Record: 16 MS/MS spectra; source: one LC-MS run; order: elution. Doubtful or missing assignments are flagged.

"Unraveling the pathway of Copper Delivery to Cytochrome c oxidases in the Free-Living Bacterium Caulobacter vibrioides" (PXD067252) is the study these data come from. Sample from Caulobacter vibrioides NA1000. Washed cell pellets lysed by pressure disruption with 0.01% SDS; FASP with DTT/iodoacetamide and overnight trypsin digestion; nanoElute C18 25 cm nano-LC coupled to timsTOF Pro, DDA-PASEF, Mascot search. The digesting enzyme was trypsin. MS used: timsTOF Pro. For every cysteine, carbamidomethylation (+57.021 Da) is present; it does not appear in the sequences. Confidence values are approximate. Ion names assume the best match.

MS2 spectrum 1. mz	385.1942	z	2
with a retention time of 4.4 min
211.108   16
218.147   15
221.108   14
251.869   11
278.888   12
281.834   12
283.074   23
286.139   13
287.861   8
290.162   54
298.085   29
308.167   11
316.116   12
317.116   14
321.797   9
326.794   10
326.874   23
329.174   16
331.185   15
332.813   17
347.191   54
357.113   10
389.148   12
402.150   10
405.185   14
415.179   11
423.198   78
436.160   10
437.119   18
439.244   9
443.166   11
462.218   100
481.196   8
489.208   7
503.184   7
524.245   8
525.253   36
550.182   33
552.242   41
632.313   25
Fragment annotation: {"462.218": "y4", "423.198": "b4", "347.191": "y3", "290.162": "b3-H2O", "552.242": "b5", "218.147": "y2", "405.185": "b4-H2O", "308.167": "b3", "524.245": "a5"}
Top hit: GIHDEAK
Estimated confidence: low
Next best: n/a

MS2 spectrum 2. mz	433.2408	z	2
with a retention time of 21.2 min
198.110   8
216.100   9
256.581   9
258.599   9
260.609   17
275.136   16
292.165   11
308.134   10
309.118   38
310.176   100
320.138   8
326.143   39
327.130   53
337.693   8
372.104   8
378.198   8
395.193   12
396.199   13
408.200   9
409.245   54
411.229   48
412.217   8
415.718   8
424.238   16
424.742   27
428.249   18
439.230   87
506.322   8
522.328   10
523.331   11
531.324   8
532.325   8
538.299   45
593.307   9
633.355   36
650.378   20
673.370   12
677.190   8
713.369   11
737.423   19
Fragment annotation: {"310.176": "y2", "439.230": "b4-H2O", "409.245": "y3", "327.130": "b3-NH3", "538.299": "b5-H2O", "326.143": "b3-H2O", "633.355": "y5-NH3", "650.378": "y5", "737.423": "y6", "428.249": "SQLV internal", "424.238": "precursor-H2O 2+", "292.165": "y2-H2O", "522.328": "y4", "216.100": "b2"}
Top hit: QSQLVYK
Estimated confidence: high
Next best: n/a
Chemical formula: C39H64N10O12
Error: -4.0 ppm
Peptide ends: one end was not made by the enzyme
Order not fixed by the main ion series: Y6-K7

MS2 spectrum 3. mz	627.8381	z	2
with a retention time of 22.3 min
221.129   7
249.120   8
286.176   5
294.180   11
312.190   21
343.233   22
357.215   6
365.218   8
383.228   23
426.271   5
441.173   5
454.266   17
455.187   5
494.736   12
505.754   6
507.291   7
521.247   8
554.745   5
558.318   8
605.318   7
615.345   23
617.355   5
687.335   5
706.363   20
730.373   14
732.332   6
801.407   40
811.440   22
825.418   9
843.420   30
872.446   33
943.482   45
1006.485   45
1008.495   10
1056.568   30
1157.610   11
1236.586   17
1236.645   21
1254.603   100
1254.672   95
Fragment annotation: {"1254.672": "precursor", "943.482": "y10", "801.407": "y8", "872.446": "y9", "1056.568": "y11", "615.345": "y6", "383.228": "b4", "343.233": "y3", "312.190": "b3", "454.266": "b5", "730.373": "y7", "294.180": "b3-H2O", "1157.610": "y12", "558.318": "y5", "365.218": "b4-H2O", "507.291": "b6-H2O", "357.215": "TLAA internal", "426.271": "a5", "286.176": "TLA internal"}
Top hit: PTLAAADGSQPVK
Estimated confidence: high
Next best: n/a
Chemical formula: C54H91N15O19
Error: +0.1 ppm
Order not fixed by the main ion series: S9-Q10, P11-K13

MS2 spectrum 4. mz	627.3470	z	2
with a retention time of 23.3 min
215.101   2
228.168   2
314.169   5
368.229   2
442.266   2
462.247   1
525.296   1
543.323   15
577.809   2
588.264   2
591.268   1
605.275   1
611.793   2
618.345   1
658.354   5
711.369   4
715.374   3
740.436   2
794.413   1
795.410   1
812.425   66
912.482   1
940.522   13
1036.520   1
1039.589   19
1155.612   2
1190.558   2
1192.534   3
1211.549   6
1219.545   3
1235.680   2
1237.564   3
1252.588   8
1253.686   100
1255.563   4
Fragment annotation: {"1253.686": "precursor", "812.425": "y8", "1039.589": "y10", "543.323": "y5", "940.522": "y9", "658.354": "y6", "314.169": "b3", "711.369": "b7", "715.374": "y7", "442.266": "b4", "577.809": "y11 2+", "215.101": "b2", "368.229": "y3-NH3", "795.410": "y8-NH3", "618.345": "precursor-H2O 2+", "794.413": "y8-H2O", "462.247": "y9-NH3 2+"}
Top hit: VDVKPGN(deam)ASPLR
Estimated confidence: high
Next best: n/a
Chemical formula: C54H92N16O18
Error: +1.5 ppm
Order not fixed by the main ion series: A8-R12

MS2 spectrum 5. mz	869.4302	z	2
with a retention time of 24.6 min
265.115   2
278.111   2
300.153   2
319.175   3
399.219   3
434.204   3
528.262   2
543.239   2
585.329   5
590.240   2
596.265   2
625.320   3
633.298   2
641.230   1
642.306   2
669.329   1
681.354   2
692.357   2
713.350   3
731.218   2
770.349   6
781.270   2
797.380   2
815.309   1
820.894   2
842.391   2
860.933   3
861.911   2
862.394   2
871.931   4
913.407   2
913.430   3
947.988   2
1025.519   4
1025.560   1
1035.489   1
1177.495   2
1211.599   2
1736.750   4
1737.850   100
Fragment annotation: {"1737.850": "precursor", "770.349": "y7", "1025.519": "y10", "319.175": "y3", "399.219": "b4", "860.933": "precursor-NH3 2+", "713.350": "b7", "434.204": "y4", "633.298": "y6", "300.153": "b3", "528.262": "b5", "642.306": "b6"}
Top hit: VQ(deam)AVENALAAHQADSGR
Estimated confidence: fairly high
Next best: n/a
Chemical formula: C71H116N24O27
Error: +1.0 ppm
Order not fixed by the main ion series: V1-A3, L8-A10, Q12-A13, S15-R17

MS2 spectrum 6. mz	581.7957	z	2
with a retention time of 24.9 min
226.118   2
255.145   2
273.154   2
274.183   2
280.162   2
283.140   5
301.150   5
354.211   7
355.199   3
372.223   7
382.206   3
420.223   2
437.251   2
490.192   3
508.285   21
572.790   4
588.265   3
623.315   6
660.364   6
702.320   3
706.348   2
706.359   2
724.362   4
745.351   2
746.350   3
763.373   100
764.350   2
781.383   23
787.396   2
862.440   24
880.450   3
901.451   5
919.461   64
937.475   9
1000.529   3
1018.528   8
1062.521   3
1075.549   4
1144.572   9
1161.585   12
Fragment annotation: no ion series assigned
Top hit: no confident match

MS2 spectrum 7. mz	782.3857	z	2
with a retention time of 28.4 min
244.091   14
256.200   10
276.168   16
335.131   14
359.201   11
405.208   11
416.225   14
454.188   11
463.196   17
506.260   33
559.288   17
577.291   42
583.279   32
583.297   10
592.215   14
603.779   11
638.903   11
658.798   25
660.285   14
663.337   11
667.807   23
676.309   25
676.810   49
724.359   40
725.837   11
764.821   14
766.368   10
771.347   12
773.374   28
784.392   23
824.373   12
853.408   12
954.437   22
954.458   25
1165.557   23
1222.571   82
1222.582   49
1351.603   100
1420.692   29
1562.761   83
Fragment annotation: {"1351.603": "y12", "1222.571": "y11", "577.291": "y5", "724.359": "y6", "506.260": "y4", "583.279": "y10 2+", "773.374": "precursor-H2O 2+", "676.309": "y12 2+", "954.458": "y8", "1165.557": "y10", "667.807": "y12-NH3 2+", "559.288": "y5-H2O", "276.168": "y2", "853.408": "y7", "405.208": "y3", "725.837": "y13 2+"}
Top hit: IVEGPNTEFATETR
Estimated confidence: high
Next best: n/a
Chemical formula: C67H106N18O25
Error: -0.5 ppm
Peptide ends: one end was not made by the enzyme
Order not fixed by the main ion series: P5-N6, T13-R14

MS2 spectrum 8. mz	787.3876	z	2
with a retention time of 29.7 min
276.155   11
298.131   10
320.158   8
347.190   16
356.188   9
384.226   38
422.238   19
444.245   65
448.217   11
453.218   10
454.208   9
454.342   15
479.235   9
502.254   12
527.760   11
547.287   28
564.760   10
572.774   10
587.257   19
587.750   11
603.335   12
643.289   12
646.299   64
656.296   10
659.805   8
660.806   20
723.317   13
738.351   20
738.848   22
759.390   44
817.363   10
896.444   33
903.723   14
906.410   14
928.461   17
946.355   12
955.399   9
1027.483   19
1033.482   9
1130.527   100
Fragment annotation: {"1130.527": "b10", "444.245": "y4", "646.299": "y6", "759.390": "y7", "384.226": "b4", "896.444": "y8", "547.287": "b5", "587.257": "y10-NH3 2+", "1027.483": "y9", "928.461": "b8", "347.190": "y3", "448.217": "GVQY internal", "276.155": "y2", "659.805": "y11 2+"}
Top hit: VGVQYMHISDPAEK
Estimated confidence: high
Next best: n/a
Chemical formula: C69H108N18O22S
Error: +0.0 ppm
Peptide ends: one end was not made by the enzyme
Order not fixed by the main ion series: V1-V3, S9-D10, E13-K14

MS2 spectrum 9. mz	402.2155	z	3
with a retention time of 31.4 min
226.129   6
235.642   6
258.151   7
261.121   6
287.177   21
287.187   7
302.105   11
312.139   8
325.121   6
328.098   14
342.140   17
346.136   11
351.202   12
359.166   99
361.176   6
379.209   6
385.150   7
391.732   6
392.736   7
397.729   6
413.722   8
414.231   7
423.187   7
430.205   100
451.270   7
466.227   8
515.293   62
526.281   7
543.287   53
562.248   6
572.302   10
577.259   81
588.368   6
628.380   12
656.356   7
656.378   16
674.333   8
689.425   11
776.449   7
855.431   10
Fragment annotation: {"430.205": "b4", "359.166": "b3", "515.293": "a5", "543.287": "b5", "342.140": "b3-NH3", "656.378": "b6", "351.202": "y3", "628.380": "a6", "346.136": "T(-h2o)DF internal", "466.227": "y4", "226.129": "b2-H2O", "379.209": "y7-H2O 2+"}
Top hit: SRDALLT(-h2o)DFGK
Estimated confidence: fairly high
Next best: n/a
Chemical formula: C53H85N15O17
Error: -0.1 ppm
Order not fixed by the main ion series: S1-D3, F9-K11

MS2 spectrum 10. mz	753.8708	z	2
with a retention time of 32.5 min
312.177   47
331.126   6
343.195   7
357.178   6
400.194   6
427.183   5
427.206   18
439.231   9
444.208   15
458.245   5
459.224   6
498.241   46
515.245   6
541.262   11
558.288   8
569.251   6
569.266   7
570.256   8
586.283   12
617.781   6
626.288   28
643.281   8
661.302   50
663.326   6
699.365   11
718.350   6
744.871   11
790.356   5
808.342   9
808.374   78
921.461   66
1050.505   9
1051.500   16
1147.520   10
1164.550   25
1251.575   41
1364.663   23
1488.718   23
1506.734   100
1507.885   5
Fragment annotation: {"1506.734": "precursor", "808.374": "y6", "921.461": "y7", "661.302": "y5", "312.177": "y2", "498.241": "y4", "1251.575": "y10", "626.288": "y10 2+", "1164.550": "y9", "1364.663": "y11", "427.206": "y3", "444.208": "ISNE internal", "586.283": "b6", "699.365": "b7", "744.871": "precursor-H2O 2+", "1147.520": "y9-NH3", "439.231": "b5-H2O", "1050.505": "y8", "558.288": "a6", "343.195": "b4", "569.251": "b6-NH3", "331.126": "SNE internal", "357.178": "NEL internal", "617.781": "y10-NH3 2+", "718.350": "y12 2+", "790.356": "y6-H2O"}
Top hit: AAISNELFYADHR
Estimated confidence: high
Next best: n/a
Chemical formula: C67H99N19O21
Error: +0.5 ppm
Peptide ends: one end was not made by the enzyme
Order not fixed by the main ion series: H12-R13

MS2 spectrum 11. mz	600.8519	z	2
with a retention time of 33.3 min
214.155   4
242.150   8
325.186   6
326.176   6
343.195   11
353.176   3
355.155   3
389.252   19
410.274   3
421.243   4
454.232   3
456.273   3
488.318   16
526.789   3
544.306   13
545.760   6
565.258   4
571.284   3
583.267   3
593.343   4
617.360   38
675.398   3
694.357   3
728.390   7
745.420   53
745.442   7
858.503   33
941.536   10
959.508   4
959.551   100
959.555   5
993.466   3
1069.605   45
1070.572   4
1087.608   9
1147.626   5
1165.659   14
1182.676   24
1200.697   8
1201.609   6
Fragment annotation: {"959.551": "y8", "745.420": "y6", "1069.605": "y9-H2O", "617.360": "y5", "858.503": "y7", "389.252": "y3", "488.318": "y4", "544.306": "y9 2+", "343.195": "b3", "941.536": "y8-H2O", "1087.608": "y9", "242.150": "b2", "1200.697": "precursor", "728.390": "y6-NH3", "325.186": "b3-H2O", "421.243": "y7-NH3 2+", "1070.572": "y9-NH3", "214.155": "a2"}
Top hit: IQTLQEVTLR
Estimated confidence: high
Next best: n/a
Chemical formula: C52H93N15O17
Error: +1.5 ppm
Peptide ends: one end was not made by the enzyme
Order not fixed by the main ion series: T8-R10

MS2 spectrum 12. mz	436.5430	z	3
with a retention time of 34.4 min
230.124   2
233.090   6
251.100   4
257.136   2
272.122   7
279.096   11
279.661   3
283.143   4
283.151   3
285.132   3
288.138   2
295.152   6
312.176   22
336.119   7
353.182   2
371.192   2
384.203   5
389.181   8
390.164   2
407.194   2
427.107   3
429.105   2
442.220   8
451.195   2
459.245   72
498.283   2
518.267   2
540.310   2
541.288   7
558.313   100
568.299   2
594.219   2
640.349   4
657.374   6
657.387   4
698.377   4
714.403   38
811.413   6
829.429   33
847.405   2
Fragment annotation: {"558.313": "y4", "459.245": "y3", "714.403": "y6", "829.429": "y7", "312.176": "y2", "279.096": "YD internal", "442.220": "y3-NH3", "272.122": "DGV internal", "336.119": "YDG internal", "541.288": "y4-NH3", "295.152": "y2-NH3", "811.413": "y7-H2O", "384.203": "VFH internal", "640.349": "y5-NH3", "251.100": "YD-CO internal", "657.387": "y5", "279.661": "y4 2+", "285.132": "FH internal", "230.124": "y3 2+", "594.219": "b5", "371.192": "DGVV internal"}
Top hit: E(-h2o)GFYDGVVFHR
Estimated confidence: medium
Next best: n/a

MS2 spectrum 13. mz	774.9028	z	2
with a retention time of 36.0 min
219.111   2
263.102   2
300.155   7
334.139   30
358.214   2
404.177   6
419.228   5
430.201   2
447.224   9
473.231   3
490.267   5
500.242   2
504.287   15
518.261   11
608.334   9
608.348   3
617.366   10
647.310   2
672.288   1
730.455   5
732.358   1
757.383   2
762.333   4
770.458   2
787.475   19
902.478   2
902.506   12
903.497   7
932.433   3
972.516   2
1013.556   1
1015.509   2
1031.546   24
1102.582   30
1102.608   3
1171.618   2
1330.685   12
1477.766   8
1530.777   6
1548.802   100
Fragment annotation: {"1548.802": "precursor", "1102.582": "y10", "334.139": "b3", "1031.546": "y9", "787.475": "y7", "504.287": "y4", "902.506": "y8", "1330.685": "y12", "518.261": "b5", "617.366": "y5", "447.224": "b4", "608.334": "y11 2+", "1477.766": "y13", "300.155": "DLA internal", "730.455": "y6", "419.228": "a4", "490.267": "a5", "762.333": "b7", "932.433": "b9", "647.310": "b6", "500.242": "b5-H2O", "263.102": "FD internal", "219.111": "b2", "770.458": "y7-NH3"}
Top hit: AFDLAEDGLLSNKR
Estimated confidence: high
Next best: n/a
Chemical formula: C67H109N19O23
Error: -2.1 ppm
Peptide ends: one end was not made by the enzyme
Order not fixed by the main ion series: S11-R14

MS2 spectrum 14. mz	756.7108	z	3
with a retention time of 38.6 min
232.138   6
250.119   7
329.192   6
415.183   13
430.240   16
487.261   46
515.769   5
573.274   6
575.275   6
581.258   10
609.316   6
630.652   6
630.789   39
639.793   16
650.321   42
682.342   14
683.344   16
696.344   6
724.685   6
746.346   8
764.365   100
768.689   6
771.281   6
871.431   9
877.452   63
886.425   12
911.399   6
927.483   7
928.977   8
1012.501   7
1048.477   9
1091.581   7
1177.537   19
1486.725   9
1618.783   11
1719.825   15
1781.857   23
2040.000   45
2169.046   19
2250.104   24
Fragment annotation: {"764.365": "y7", "877.452": "y8", "487.261": "y5", "2040.000": "y18", "650.321": "y6", "630.789": "b11-H2O 2+", "1781.857": "b15", "2169.046": "y19", "1177.537": "b10", "430.240": "y4", "639.793": "b11 2+", "683.344": "y12-NH3 2+", "415.183": "b4", "886.425": "b8", "1618.783": "b14", "1486.725": "b13-H2O", "746.346": "y7-H2O", "927.483": "y16 2+", "1091.581": "y10", "696.344": "b12 2+", "329.192": "y3", "232.138": "y2"}
Top hit: VEN(deam)ALDKDYQTILNYGTPGR
Estimated confidence: fairly high
Next best: n/a
Chemical formula: C99H154N26O35
Error: +1.6 ppm
Order not fixed by the main ion series: N3-A4, L5-D8, Y9-Q10, G19-R20

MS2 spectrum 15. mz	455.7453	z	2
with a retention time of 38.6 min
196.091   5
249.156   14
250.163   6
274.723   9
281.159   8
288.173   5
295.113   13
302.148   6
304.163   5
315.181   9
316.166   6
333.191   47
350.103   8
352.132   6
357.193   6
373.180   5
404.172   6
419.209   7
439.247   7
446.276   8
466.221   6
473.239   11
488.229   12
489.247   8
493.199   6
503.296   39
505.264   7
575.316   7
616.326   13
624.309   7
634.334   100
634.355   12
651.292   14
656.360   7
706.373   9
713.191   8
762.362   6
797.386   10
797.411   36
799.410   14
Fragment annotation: {"634.334": "y5", "333.191": "y2", "503.296": "y4", "797.411": "y6", "249.156": "a2", "488.229": "MGLW internal", "315.181": "y2-H2O", "446.276": "y3", "316.166": "y2-NH3", "352.132": "YMG internal", "357.193": "GLW internal"}
Top hit: LYMGLWK
Estimated confidence: high
Next best: n/a
Chemical formula: C45H67N9O9S
Error: -2.4 ppm
Peptide ends: one end was not made by the enzyme
Order not fixed by the main ion series: W6-K7

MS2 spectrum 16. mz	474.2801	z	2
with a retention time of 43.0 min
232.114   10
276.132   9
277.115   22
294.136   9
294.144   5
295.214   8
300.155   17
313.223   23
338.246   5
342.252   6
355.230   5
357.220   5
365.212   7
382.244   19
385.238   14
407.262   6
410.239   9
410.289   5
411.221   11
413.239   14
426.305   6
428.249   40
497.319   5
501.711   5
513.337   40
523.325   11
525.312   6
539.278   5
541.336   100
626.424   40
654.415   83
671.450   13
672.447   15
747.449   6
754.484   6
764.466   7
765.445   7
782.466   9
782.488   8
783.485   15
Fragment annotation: {"541.336": "b5", "654.415": "b6", "428.249": "b4", "626.424": "a6", "513.337": "a5", "313.223": "b3", "277.115": "y2-NH3", "300.155": "LAD internal", "413.239": "LADL internal", "411.221": "b4-NH3", "523.325": "b5-H2O", "276.132": "y2-H2O", "410.239": "b4-H2O", "295.214": "b3-H2O", "782.488": "b7", "765.445": "b7-NH3", "764.466": "b7-H2O", "754.484": "a7", "294.144": "y2"}
Top hit: KLADLLQF
Estimated confidence: high
Next best: n/a
Chemical formula: C45H74N10O12
Error: -3.3 ppm
Peptide ends: one end was not made by the enzyme
Order not fixed by the main ion series: K1-A3